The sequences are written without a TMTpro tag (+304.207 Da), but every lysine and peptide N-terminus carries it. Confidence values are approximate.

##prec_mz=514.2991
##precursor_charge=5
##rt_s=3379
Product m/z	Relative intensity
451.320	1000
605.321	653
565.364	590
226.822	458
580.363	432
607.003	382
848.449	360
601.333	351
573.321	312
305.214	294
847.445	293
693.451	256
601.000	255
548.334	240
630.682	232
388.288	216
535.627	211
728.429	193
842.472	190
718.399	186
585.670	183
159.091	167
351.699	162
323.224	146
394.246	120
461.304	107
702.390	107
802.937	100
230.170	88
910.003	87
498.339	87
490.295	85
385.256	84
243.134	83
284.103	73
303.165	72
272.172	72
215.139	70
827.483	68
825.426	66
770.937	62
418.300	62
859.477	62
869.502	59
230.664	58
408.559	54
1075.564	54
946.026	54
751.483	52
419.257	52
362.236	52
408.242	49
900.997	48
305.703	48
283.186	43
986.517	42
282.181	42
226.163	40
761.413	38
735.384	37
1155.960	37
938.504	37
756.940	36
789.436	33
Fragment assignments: 226.163 -> y1++, 283.186 -> y2++, 305.214 -> tag ion, 351.699 -> b3++, 408.242 -> b4++, 418.300 -> b1, 451.320 -> y1, 535.627 -> b11+++, 548.334 -> y2-NH3, 565.364 -> y2, 573.321 -> b12+++, 607.003 -> b13+++, 630.682 -> b14+++, 702.390 -> b3, 751.483 -> b4-CH4SO, 802.937 -> b11++, 859.477 -> b12++, 900.997 -> b13-H2O++, 910.003 -> b13++
Proposed peptide: LM[Oxidation]HIHENRPGVLTALNK (0.95)
Formula: C101[13C]14H193N29[15N]4O30S; Calculated mass: 2566.4663 Da; Share of listed intensity explained: 40%; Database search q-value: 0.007; Precursor neutral mass: 2566.459 Da; Residues whose order the peaks leave open: M2-H3, H5-V11

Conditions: Cleaved with trypsin. The mass spectrometer used for acquisition was Orbitrap Fusion Lumos.